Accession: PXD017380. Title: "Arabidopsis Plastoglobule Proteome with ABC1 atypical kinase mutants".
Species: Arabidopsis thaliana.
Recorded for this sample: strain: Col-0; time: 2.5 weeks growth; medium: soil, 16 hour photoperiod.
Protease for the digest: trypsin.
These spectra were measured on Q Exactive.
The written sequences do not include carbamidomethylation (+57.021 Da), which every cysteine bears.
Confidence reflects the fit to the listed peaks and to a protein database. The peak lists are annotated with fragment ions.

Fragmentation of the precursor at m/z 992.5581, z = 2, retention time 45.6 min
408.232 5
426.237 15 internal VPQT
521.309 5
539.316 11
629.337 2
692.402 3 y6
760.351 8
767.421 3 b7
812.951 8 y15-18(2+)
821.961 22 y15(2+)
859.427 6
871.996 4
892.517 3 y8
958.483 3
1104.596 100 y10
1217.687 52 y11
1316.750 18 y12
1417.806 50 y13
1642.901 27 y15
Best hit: IEVPQTVLPDTVFEAVVK
Confidence in the match: 90%
Alternative assignments: n/a
Modified residues: none
Calculated mass: 1983.0928 Da
Precursor mass error: +4.4 ppm
Taxon: Arabidopsis thaliana
Measured neutral mass: 1983.102 Da
Specificity: one end was not made by the enzyme
Order not shown by the fragments: I1-V3, P4-Q5, P9-D10, T11-V12, F13-K18